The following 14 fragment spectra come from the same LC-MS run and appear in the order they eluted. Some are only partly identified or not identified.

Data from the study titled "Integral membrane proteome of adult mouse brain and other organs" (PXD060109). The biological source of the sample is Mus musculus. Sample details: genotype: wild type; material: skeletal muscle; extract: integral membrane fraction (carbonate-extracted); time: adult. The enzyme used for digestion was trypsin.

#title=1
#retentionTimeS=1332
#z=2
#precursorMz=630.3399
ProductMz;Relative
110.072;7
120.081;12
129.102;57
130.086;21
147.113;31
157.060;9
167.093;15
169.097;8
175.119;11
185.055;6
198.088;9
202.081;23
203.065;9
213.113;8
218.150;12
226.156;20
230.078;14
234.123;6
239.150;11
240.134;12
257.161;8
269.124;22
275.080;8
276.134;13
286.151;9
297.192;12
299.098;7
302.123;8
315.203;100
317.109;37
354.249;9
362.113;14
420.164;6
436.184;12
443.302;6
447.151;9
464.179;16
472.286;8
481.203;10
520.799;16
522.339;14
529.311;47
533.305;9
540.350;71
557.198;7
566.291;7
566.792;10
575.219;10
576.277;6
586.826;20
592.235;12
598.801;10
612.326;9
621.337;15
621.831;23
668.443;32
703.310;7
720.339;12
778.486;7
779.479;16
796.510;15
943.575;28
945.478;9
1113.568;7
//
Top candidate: SN[+0.9840]NFQKPKPAK
P(correct): 95%
Modified residues: deamidation on N2 | Theoretical neutral mass: 1258.6670 Da | Order taken from the database: none
What each peak is: 315.203 is y3, 540.350 is y5, 129.102 is y1-18, 529.311 is y9^2+, 317.109 is b3, 668.443 is y6, 147.113 is y1, 943.575 is y8, 621.831 is parent-17^2+, 202.081 is internal-N[+0.9840]N-28, 130.086 is y1-17, 226.156 is internal-KP, 586.826 is y10^2+, 464.179 is b4, 520.799 is y9-17^2+, 779.479 is y7-17, 621.337 is parent-18^2+, 796.510 is y7, 230.078 is internal-N[+0.9840]N, 276.134 is internal-FQ, 592.235 is b5, 297.192 is y3-18, 120.081 is immonium F, 720.339 is b6, 218.150 is y2, 436.184 is a4, 203.065 is b2, 945.478 is b8, 447.151 is b4-17, 354.249 is internal-KPK, 257.161 is internal-QK, 472.286 is y8^2+, 169.097 is internal-PA, 1113.568 is b10, 299.098 is b3-18, 703.310 is b6-17, 443.302 is y4, 185.055 is b2-18

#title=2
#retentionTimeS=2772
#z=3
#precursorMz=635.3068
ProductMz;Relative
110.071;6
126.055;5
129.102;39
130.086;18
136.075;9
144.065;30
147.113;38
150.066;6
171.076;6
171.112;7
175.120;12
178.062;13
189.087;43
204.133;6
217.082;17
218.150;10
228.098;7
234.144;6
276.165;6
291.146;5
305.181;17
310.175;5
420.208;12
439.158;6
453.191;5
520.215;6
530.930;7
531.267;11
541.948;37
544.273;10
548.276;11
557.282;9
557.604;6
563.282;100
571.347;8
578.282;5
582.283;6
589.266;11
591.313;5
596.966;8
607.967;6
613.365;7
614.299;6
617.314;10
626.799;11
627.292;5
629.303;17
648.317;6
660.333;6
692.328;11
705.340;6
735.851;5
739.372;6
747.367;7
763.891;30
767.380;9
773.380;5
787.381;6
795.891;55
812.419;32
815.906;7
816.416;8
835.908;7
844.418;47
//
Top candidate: DTPPK[+57.0215]REEM[+15.9949]VLDDSAK
P(correct): 40%
Other contenders: DTPPKREEM[+15.9949]VLD[+57.0215]DSAK, 15%; DTPPKREE[+57.0215]M[+15.9949]VLDDSAK, 10%; DTPPKRE[+57.0215]EM[+15.9949]VLDDSAK, 10%; something else, 25%
Positional isomers that this scan does not fully resolve.
What each peak is (first sequence): 563.282 is y14^3+, 795.891 is y13^2+, 844.418 is y14^2+, 189.087 is a2, 129.102 is y1-18, 147.113 is y1, 812.419 is y14-64^2+, 763.891 is y13-64^2+, 130.086 is y1-17, 305.181 is y3, 217.082 is b2, 629.303 is parent-18^3+, 420.208 is y4, 531.267 is y13^3+ M+1, 218.150 is y2, 596.966 is y15^3+, 835.908 is y14-17^2+, 530.930 is y13^3+, 747.367 is y12^2+, 787.381 is y13-17^2+, 648.317 is y6

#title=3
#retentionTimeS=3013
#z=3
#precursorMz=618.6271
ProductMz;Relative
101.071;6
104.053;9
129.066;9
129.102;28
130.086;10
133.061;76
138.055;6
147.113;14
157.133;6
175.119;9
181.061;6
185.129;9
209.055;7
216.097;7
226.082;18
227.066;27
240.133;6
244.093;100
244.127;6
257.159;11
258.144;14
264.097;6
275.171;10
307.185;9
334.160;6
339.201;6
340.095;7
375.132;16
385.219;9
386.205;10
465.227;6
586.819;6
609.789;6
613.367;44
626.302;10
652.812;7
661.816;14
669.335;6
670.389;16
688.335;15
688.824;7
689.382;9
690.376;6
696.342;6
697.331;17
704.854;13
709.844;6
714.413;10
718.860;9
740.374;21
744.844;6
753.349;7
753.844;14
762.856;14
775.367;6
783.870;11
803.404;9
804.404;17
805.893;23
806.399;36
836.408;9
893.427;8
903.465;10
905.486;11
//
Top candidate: DQMAATEQDKTPLQQK and a sodium ion in place of a proton (+21.982 Da), position not fixed by the fragments
P(correct): 90%
Protein: Sarcoplasmic/endoplasmic reticulum calcium ATPase 1 (Atp2a1, Q8R429) | Protein positions: 237-252
What each peak is: 244.093 is b2, 613.367 is y5, 806.399 is y14^2+ M+1, 129.102 is y1-18, 227.066 is b2-17, 805.893 is y14^2+, 740.374 is y13^2+, 226.082 is b2-18, 375.132 is b3, 258.144 is y2-17, 147.113 is y1, 704.854 is y12^2+, 257.159 is y2-18, 130.086 is y1-17, 386.205 is y3-17, 714.413 is y6, 275.171 is y2, 385.219 is y3-18, 104.053 is immonium M, 307.185 is y5^2+, 216.097 is a2, 696.342 is y12-17^2+, 244.127 is internal-DK, 101.071 is immonium Q, 669.335 is y11^2+, 339.201 is internal-PLQ

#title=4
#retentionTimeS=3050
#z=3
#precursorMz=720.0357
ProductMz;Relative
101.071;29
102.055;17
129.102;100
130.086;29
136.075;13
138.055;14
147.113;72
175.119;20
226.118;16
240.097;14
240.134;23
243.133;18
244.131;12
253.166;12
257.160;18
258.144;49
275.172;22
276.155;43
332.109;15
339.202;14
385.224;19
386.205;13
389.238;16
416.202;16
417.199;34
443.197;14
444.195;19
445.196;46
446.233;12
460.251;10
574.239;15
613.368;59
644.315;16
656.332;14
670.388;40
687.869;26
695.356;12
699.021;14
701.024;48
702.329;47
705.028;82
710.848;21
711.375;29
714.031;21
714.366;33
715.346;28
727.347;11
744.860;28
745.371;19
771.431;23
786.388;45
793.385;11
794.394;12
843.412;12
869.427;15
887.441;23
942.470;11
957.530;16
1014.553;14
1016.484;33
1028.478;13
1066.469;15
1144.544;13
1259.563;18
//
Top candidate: no reliable match

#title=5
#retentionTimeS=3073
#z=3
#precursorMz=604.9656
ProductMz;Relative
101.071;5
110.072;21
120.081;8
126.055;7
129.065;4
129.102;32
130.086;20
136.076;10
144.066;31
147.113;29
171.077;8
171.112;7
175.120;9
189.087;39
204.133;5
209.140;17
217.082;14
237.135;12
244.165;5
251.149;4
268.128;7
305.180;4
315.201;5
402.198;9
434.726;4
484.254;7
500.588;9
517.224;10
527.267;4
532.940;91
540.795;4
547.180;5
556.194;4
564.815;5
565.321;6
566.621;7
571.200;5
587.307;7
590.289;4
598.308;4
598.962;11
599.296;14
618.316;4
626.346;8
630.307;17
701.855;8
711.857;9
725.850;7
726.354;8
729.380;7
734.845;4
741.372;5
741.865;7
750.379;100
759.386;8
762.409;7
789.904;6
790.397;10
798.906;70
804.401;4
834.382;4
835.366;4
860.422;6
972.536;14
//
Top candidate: DTPPKREEMVLDD[-18.0106]SAK
P(correct): 70%
Other contenders: DTPPKREEMVLD[-18.0106]DSAK, 15%; something else, 15%
Positional isomers that this scan does not fully resolve.
Protein: Sarcoplasmic/endoplasmic reticulum calcium ATPase 1 (Atp2a1, Q8R429) | Protein positions: 568-583
What each peak is (first sequence): 750.379 is y13^2+, 532.940 is y14^3+, 798.906 is y14^2+, 189.087 is a2, 129.102 is y1-18, 147.113 is y1, 130.086 is y1-17, 630.307 is y6, 599.296 is parent-18^3+ M+1, 217.082 is b2, 598.962 is parent-18^3+, 517.224 is y5, 790.397 is y14-17^2+, 402.198 is y4, 500.588 is y13^3+, 701.855 is y12^2+, 729.380 is y7, 566.621 is y15^3+, 741.865 is y13-17^2+, 860.422 is y8, 789.904 is y14-18^2+, 741.372 is y13-18^2+, 305.180 is y3

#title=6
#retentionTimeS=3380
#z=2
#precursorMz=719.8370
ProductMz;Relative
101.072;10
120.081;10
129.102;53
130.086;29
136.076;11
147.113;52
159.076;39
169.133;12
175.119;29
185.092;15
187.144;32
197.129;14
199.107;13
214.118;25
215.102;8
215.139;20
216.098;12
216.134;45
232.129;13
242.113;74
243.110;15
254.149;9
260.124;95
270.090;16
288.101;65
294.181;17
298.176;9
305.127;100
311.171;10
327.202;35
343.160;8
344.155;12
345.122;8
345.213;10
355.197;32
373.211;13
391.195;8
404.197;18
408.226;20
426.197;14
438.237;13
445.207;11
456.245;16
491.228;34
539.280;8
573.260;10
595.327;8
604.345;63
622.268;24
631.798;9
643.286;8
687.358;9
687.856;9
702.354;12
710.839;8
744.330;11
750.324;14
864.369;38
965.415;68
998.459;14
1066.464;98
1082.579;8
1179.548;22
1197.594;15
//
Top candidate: TGTLTTNQM[+15.9949]S[-18.0106]VC[+57.0215]K
P(correct): 90%
Modified residues: oxidation on M9, dehydration on S10 and carbamidomethylation on C12 | Theoretical neutral mass: 1437.6592 Da | Protein: Sarcoplasmic/endoplasmic reticulum calcium ATPase 1 (Atp2a1, Q8R429) | Protein positions: 353-365 | Order taken from the database: T1-G2, M9-C12
What each peak is: 1066.464 is y9, 260.124 is b3, 242.113 is b3-18, 965.415 is y8, 129.102 is y1-18, 147.113 is y1, 159.076 is b2, 864.369 is y7, 187.144 is internal-TL-28, 355.197 is b4-18, 130.086 is y1-17, 622.268 is y5, 1179.548 is y10, 215.139 is internal-TL, 456.245 is b5-18, 243.110 is internal-NQ, 750.324 is y6, 197.129 is internal-TL-18, 232.129 is a3, 373.211 is b4, 216.098 is internal-TN, 344.155 is internal-TNQ, 445.207 is internal-TTNQ, 345.213 is a4, 101.072 is immonium Q, 631.798 is y11-18^2+, 345.122 is internal-QM[+15.9949]S[-18.0106]

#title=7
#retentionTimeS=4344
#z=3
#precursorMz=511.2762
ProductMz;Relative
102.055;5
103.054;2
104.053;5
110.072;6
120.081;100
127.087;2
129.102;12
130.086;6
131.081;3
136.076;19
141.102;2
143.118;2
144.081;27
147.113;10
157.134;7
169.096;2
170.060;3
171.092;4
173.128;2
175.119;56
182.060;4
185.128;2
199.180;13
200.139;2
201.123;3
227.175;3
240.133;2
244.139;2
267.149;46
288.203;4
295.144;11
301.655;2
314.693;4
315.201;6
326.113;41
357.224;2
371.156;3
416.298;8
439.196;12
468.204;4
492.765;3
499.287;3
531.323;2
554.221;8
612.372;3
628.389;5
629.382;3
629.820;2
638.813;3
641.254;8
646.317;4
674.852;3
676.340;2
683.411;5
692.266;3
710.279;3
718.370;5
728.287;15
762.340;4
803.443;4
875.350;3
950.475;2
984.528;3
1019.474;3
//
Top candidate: KAEIGIAMGS[+27.9949]GTAVAK
P(correct): 20%
Other contenders: KAEIGIAMGSGT[+27.9949]AVAK, 15%; something else, 65%
Positional isomers that this scan does not fully resolve.
What each peak is (first sequence): 129.102 is y1-18, 147.113 is y1, 130.086 is y1-17, 683.411 is b7, 102.055 is immonium E, 718.370 is y8, 104.053 is immonium M, 612.372 is b6, 499.287 is b5, 201.123 is y2-17, 200.139 is b2

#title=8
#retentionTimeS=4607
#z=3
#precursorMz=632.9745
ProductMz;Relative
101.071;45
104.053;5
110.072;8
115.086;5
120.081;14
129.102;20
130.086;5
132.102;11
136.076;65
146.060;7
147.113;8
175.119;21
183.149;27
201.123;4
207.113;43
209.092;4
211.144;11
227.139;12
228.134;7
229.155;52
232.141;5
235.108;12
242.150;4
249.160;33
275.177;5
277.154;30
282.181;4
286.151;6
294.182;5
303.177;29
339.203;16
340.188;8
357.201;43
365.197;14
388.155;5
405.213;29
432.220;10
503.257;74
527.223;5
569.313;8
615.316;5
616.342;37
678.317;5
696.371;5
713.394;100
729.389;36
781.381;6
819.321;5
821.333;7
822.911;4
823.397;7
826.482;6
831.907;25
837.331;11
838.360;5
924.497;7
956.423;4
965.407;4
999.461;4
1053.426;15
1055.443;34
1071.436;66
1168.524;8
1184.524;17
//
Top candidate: unidentified

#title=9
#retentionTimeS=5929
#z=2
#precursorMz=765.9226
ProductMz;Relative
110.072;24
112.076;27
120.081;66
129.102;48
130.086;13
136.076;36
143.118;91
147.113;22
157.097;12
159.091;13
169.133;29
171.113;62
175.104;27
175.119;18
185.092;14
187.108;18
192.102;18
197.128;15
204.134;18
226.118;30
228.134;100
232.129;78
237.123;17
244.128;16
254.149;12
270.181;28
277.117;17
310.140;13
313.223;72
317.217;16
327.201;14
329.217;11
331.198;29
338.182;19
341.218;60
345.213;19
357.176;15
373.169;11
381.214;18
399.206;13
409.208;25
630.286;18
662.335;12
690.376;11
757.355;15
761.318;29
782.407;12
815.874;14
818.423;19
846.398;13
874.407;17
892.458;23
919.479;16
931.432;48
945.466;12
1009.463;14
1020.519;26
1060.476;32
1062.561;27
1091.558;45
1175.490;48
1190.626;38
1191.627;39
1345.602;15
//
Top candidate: AVGIVATTGVS[+27.9949]TEIGK
P(correct): 55%
Other contenders: AVGIVATTGVST[+27.9949]EIGK, 30%; something else, 15%
Positional isomers that this scan does not fully resolve.
Protein: Sarcoplasmic/endoplasmic reticulum calcium ATPase 1 (Atp2a1, Q8R429) | Protein positions: 219-234
What each peak is (first sequence): 228.134 is b3, 143.118 is a2, 313.223 is a4, 171.113 is b2, 341.218 is b4, 129.102 is y1-18, 1091.558 is y11, 1191.627 is y12 M+1, 1190.626 is y12, 270.181 is internal-VGI, 1020.519 is y10, 147.113 is y1, 818.423 is y8, 187.108 is y2-17, 204.134 is y2, 919.479 is y9, 317.217 is y3, 130.086 is y1-17, 662.335 is y6, 373.169 is internal-TGVS[+27.9949]

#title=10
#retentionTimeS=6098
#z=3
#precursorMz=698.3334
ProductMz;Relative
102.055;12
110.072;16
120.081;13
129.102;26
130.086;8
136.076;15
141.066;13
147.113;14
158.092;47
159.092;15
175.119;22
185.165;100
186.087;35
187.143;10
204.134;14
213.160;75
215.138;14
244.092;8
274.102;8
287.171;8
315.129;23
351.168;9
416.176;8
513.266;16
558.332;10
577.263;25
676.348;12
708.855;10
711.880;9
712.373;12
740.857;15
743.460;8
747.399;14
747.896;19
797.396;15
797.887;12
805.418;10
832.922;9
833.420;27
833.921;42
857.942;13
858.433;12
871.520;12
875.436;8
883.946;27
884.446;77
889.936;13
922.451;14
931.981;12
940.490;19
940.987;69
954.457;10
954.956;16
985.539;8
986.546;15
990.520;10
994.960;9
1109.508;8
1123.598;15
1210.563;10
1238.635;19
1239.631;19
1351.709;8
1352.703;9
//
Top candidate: no confident match

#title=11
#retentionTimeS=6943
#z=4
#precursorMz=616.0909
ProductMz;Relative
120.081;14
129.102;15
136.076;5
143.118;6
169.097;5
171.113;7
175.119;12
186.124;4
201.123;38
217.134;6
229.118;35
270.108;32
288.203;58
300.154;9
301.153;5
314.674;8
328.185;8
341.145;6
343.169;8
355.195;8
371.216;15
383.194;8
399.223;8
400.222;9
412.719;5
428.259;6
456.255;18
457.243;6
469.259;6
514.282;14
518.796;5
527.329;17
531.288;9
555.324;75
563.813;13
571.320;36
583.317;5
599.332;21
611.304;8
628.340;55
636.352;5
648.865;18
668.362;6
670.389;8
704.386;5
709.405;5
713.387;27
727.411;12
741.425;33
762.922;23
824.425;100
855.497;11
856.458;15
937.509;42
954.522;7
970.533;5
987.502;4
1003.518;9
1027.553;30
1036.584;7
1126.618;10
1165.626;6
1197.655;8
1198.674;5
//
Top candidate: ARDIVPGDIVEVAVGDKVPAD[+57.0215]IR
P(correct): 35%
Other contenders: ARDIVPGDIVEVAVGDKVPAD[+57.0215]LR, 35%; something else, 30%
I/L variants: identical fragment masses.
What each peak is (first sequence): 824.425 is b8, 555.324 is b5, 288.203 is y2, 628.340 is y5, 937.509 is b9, 201.123 is internal-DI-28, 229.118 is internal-DI, 270.108 is internal-PGD, 1027.553 is y9, 713.387 is y13^2+, 762.922 is y14^2+, 599.332 is y11^2+, 456.255 is b4, 648.865 is y12^2+, 527.329 is a5, 514.282 is y9^2+, 563.813 is y10^2+, 175.119 is y1, 727.411 is y6, 855.497 is y7, 1126.618 is y10, 400.222 is internal-VGDK, 531.288 is y4, 300.154 is internal-EVA, 383.194 is internal-PGDI, 399.223 is internal-VEVA, 314.674 is y5^2+, 328.185 is internal-DIV, 611.304 is internal-PGDIVE, 343.169 is b3, 1197.655 is y11, 171.113 is internal-VA, 1036.584 is b10, 143.118 is internal-VA-28, 1165.626 is b11, 341.145 is internal-PAD[+57.0215], 428.259 is y7^2+, 469.259 is b9^2+, 668.362 is b13^2+, 970.533 is y8, 636.352 is y18^3+, 704.386 is y13-18^2+, 709.405 is b7, 169.097 is internal-PA, 518.796 is b10^2+, 583.317 is b11^2+, 412.719 is b8^2+

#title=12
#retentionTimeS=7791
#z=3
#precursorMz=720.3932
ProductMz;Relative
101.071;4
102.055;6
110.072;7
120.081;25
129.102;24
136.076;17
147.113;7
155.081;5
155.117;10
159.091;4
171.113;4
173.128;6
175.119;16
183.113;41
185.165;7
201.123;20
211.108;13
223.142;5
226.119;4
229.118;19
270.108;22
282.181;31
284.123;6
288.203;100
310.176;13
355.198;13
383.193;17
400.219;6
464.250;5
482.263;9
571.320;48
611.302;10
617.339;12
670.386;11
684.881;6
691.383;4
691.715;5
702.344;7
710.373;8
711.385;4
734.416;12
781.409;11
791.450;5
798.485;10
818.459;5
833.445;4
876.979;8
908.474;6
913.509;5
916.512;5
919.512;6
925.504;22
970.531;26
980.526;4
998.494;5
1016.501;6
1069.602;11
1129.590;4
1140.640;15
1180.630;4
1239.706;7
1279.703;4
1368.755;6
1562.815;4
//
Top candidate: D[-18.0106]IVPGDIVEVAVGDKVPADIR
P(correct): 45%
Other contenders: D[-18.0106]IVPGDIVEVAVGDKVPADLR, 45%; something else, 10%
I/L variants: identical fragment masses.
What each peak is (first sequence): 288.203 is y2, 571.320 is y5, 183.113 is a2, 282.181 is a3, 970.531 is y9, 925.504 is y18^2+, 270.108 is internal-PGD, 201.123 is internal-DI-28, 229.118 is internal-DI, 383.193 is internal-PGDI, 175.119 is y1, 1140.640 is y11, 211.108 is b2, 310.176 is b3, 617.339 is y18^3+, 734.416 is y14^2+, 1069.602 is y10, 670.386 is y6, 798.485 is y7, 611.302 is internal-PGDIVE, 482.263 is internal-PGDIV, 876.979 is y17^2+, 1239.706 is y12, 400.219 is internal-VGDK, 102.055 is immonium E, 684.881 is y13^2+, 284.123 is internal-PAD, 1368.755 is y13, 913.509 is y8, 155.081 is internal-PG, 464.250 is b5, 171.113 is internal-VA

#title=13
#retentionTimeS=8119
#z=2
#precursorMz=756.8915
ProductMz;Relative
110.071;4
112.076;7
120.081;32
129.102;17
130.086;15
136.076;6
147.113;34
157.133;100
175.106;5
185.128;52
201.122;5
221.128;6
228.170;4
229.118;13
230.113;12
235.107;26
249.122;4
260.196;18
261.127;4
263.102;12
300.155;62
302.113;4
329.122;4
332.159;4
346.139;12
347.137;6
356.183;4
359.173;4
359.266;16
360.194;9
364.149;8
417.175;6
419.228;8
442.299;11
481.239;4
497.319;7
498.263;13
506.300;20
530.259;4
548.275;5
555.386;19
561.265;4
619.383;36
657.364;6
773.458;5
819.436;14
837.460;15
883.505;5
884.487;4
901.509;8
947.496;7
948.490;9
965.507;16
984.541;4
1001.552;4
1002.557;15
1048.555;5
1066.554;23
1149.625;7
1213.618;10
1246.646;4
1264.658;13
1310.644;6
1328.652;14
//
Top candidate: ALDFTQW[+31.9898]LM[+15.9949]VLK
P(correct): 90%
Modified residues: dioxidation on W7 and oxidation on M9 | Theoretical neutral mass: 1511.7694 Da | Protein: Sarcoplasmic/endoplasmic reticulum calcium ATPase 1 (Atp2a1, Q8R429) | Protein positions: 961-972 | Order taken from the database: A1-L2
What each peak is: 157.133 is a2, 300.155 is b3, 185.128 is b2, 619.383 is y5, 147.113 is y1, 120.081 is immonium F, 235.107 is internal-DF-28, 1066.554 is y8, 506.300 is y4, 555.386 is y5-64, 260.196 is y2, 129.102 is y1-18, 965.507 is y7, 359.266 is y3, 1002.557 is y8-64, 837.460 is y6, 130.086 is y1-17, 1328.652 is y10, 1264.658 is y10-64, 229.118 is internal-LD, 263.102 is internal-DF, 230.113 is internal-TQ, 346.139 is internal-DFT-18, 442.299 is y4-64, 1213.618 is y9, 948.490 is y7-17, 360.194 is internal-LM[+15.9949]V, 901.509 is y7-64, 419.228 is y6^2+, 364.149 is internal-DFT, 1149.625 is y9-64, 347.137 is internal-QW[+31.9898], 221.128 is internal-FT-28, 1310.644 is y10-18, 201.122 is internal-LD-28, 773.458 is y6-64, 1048.555 is y8-18, 548.275 is b5, 249.122 is internal-FT, 530.259 is b5-18, 561.265 is internal-TQW[+31.9898]L, 332.159 is internal-W[+31.9898]L, 261.127 is internal-LM[+15.9949]

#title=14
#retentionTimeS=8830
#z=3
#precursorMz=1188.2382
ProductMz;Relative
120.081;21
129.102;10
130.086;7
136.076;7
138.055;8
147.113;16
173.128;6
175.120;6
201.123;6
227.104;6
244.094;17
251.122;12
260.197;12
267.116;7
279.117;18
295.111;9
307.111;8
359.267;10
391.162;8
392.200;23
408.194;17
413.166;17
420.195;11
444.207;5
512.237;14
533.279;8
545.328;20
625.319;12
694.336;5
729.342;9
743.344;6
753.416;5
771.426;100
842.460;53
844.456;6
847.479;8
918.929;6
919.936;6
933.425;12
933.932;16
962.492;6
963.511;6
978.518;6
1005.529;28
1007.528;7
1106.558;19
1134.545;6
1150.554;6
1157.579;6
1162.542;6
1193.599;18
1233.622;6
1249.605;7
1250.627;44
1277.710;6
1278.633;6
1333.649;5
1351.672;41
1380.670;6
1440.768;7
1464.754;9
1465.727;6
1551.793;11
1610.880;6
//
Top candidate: MFIIDKVDGDVC[+57.0215]S[+27.9949]LNEFSITGSTYAPEGEVLK
P(correct): 30%
Other contenders: MFIIDKVDGDVC[+57.0215]SLNEFS[+27.9949]ITGSTYAPEGEVLK, 20%; something else, 50%
Positional isomers that this scan does not fully resolve.
What each peak is (first sequence): 771.426 is y7, 842.460 is y8, 1250.627 is y12, 1351.672 is y13, 1005.529 is y9, 392.200 is b3, 120.081 is immonium F, 545.328 is y5, 1106.558 is y10, 279.117 is b2, 1193.599 is y11, 413.166 is internal-PEGE, 244.094 is internal-NE, 147.113 is y1, 512.237 is internal-PEGEV, 260.197 is y2, 251.122 is a2, 625.319 is internal-PEGEVL, 1551.793 is y15, 359.267 is y3, 129.102 is y1-18, 1464.754 is y14, 391.162 is internal-NEF, 847.479 is b7, 136.076 is immonium Y, 130.086 is y1-17, 1233.622 is b11, 1134.545 is b10, 173.128 is internal-SI-28, 201.123 is internal-SI, 962.492 is b8, 227.104 is internal-PE, 1333.649 is y13-18, 753.416 is y7-18